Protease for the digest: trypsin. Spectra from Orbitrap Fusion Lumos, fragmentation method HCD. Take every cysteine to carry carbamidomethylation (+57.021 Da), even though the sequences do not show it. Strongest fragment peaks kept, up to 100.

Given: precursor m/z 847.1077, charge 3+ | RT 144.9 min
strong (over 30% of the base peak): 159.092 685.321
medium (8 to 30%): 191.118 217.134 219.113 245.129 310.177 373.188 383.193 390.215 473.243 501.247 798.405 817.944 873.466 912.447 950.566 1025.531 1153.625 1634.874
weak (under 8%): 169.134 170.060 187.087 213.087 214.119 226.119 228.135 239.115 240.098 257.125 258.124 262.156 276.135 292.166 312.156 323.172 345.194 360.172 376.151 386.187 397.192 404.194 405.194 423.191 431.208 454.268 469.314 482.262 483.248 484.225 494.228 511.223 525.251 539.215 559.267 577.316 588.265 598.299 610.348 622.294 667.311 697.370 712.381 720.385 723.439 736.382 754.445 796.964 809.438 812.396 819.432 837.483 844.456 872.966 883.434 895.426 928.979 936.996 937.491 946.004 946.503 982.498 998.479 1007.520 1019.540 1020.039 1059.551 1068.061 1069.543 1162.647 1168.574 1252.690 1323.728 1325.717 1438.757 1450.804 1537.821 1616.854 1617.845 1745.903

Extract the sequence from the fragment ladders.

The neutral mass is 2538.301 Da for the 3+ precursor at m/z 847.1077.

Series: y; read from: C-terminus; start: water plus a proton (19.018):
y2 310.177: +291.159 = a gap (could be K + Y, in either order)
y3 473.243: +163.066 = Y
y4 588.265: +115.022 = D
y5 685.321: +97.056 = P
y6 798.405: +113.084 = L/I
y7 912.447: +114.042 = N
y8 1025.531: +113.084 = L/I
y9 1153.625: +128.094 = K
y10 1252.690: +99.065 = V
y11 1323.728: +71.038 = A
y12 1438.757: +115.029 = D
y13 1537.821: +99.064 = V
y14 1634.874: +97.053 = P
Gap from the last y ion to MH+: 904.43 = a stretch of undetermined residues

b fragments, read from the N-terminus, starting with one proton (1.007):
b2 219.113: +218.106 = a gap (could be A + F, in either order)
b3 405.194: +186.081 = W

Given the precursor mass, the b ion at 405.194 and the y ion at 1634.874 break bonds that are 500.25 apart: a stretch of undetermined residues

Reading, N- to C-terminus: <218.106>W<500.25>PVDAVKLNLPDY<291.159> (unresolved stretches are given as masses). L is written for L/I.

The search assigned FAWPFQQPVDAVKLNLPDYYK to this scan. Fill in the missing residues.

218.106 Da is FA, whose residues add up to 218.106.
500.25 Da is PFQQ, whose residues add up to 500.238.
291.159 Da is YK, whose residues add up to 291.158.
Total: 2538.295 Da calculated, 2538.301 Da from the precursor.

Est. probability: 0.99
Assigned peaks: 310.177 -> y2 +YK | 473.243 -> y3 +Y | 588.265 -> y4 +D | 685.321 -> y5 +P | 798.405 -> y6 +L | 912.447 -> y7 +N | 1025.531 -> y8 +L | 1153.625 -> y9 +K | 577.316 -> y9^2 | 1252.690 -> y10 +V | 1323.728 -> y11 +A | 1438.757 -> y12 +D | 1537.821 -> y13 +V | 1634.874 -> y14 +P | 817.944 -> y14^2 | 946.004 -> y16^2 +QQ | 1019.540 -> y17^2 +F | 1068.061 -> y18^2 +P | 712.381 -> y18^3 | 219.113 -> b2 +FA | 405.194 -> b3 +W | 292.166 -> y2-18 | 667.311 -> y5-18 | 895.426 -> y7-17 | 1007.520 -> y8-18 | 1616.854 -> y14-18 | 1617.845 -> y14-17 | 809.438 -> y14-17^2 | 1745.903 -> y15-17 | 872.966 -> y15-18^2 | 873.466 -> y15-17^2 | 936.996 -> y16-18^2 | 937.491 -> y16-17^2 | 1059.551 -> y18-17^2 | 191.118 -> a2 | 213.087 -> int. PD | 217.134 -> int. PF-28 | 226.119 -> int. QP | 228.135 -> int. LN | 245.129 -> int. PF | 257.125 -> int. QQ | 258.124 -> int. AW | 276.135 -> int. FQ | 312.156 -> int. PVD | 373.188 -> int. PFQ | 376.151 -> int. PDY | 383.193 -> int. PVDA | 404.194 -> int. FQQ | 431.208 -> int. WPF | 469.314 -> int. KLNL | 482.262 -> int. PVDAV | 501.247 -> int. PFQQ | 539.215 -> int. PDYY | 559.267 -> int. WPFQ | 598.299 -> int. PFQQP | 697.370 -> int. PFQQPV | 159.092 -> immonium W | 946.503 -> y16^2 isotope | 1020.039 -> y17^2 isotope